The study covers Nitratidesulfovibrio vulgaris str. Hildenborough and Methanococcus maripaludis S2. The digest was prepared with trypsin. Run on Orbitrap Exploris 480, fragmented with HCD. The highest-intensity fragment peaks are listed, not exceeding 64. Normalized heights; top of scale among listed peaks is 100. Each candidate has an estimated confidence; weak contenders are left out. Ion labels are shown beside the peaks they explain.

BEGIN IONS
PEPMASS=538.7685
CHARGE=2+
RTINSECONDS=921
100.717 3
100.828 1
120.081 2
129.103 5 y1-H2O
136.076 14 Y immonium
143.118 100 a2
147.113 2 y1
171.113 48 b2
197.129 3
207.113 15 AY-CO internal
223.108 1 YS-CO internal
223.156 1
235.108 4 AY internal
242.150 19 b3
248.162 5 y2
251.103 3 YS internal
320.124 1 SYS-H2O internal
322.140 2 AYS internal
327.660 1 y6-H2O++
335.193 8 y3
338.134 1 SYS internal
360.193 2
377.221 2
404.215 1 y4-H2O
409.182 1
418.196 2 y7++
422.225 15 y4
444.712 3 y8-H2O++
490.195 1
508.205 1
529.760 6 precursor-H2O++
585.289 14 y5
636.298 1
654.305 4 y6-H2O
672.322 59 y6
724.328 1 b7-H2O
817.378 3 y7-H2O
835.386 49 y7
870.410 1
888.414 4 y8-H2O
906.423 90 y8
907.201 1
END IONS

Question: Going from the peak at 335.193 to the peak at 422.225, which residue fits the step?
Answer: A residue mass of 87.032, that of serine (S), matches the observed gap of 87.032.

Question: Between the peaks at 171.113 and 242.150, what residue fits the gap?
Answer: gap=71.037; residue=alanine (A); residue mass=71.037

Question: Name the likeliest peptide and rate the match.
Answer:
1. GIAYSYSSTK | 99%

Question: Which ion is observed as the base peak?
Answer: The peak at m/z 143.118 is the ion a2, which here means the first 2 residues (GI), charge 1+, minus CO.

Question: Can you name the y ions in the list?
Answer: y1, y2, y3, y4, y5, y6, y7 and y8.

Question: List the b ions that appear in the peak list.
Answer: b2 and b3.